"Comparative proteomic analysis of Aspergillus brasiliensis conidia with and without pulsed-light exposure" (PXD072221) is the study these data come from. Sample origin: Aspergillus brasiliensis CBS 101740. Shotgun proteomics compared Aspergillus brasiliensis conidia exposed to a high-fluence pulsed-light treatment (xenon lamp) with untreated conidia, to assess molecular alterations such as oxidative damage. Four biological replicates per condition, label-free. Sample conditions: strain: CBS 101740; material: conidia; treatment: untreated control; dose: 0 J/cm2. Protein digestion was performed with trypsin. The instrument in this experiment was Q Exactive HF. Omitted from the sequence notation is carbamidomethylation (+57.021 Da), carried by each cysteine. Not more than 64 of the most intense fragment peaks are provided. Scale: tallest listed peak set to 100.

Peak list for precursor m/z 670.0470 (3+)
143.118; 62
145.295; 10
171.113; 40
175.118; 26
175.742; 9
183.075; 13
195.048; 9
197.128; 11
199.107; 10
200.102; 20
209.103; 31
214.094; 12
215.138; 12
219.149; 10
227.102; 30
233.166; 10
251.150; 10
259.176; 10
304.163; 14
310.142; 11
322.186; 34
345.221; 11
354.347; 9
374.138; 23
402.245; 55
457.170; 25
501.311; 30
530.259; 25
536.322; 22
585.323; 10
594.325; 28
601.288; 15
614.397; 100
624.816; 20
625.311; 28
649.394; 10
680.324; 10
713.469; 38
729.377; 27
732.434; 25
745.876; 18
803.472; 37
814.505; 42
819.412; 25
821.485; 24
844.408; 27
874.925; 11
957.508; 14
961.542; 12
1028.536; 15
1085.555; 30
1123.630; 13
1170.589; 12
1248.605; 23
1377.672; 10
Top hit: AHLLTLTAPEM(+15.99)TVLVGGLR (confident)
Mods: oxidation on M11
Chemical formula: C89H154N24O26S
Monoisotopic mass: 2007.1187 Da
Precursor error: +0.2 ppm
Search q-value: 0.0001
Source protein: Catalase-peroxidase (katG, A0A1L9UU10)
Taxon: Aspergillus brasiliensis
Observed mass: 2007.119 Da
Order not fixed by the main ion series: A1-H2, L4-T5, T7-A8, P9-E10, G17-L18
Ions assigned:
ion	m/z
y1	175.118
y3	345.221
y4	402.245
y5	501.311
y6	614.397
y7	713.469
y8	814.505
y9	961.542
y11++	594.325
b2	209.103
b3	322.186
b5	536.322
b6	649.394
b8	821.485
y11-H2O++	585.323
b7-H2O	732.434
b8-H2O	803.472
internal-LT-H2O	197.128
internal-PE-CO	199.107
internal-LT	215.138
internal-PE	227.102
internal-HL	251.150
internal-PEM(+15.99)	374.138
Likely also present: GLAQFLEYGAIDKAPEER [z=3] - b2 171.113, y2 304.163, y5 601.288, y7 844.408, y9 1028.536, y10 1085.555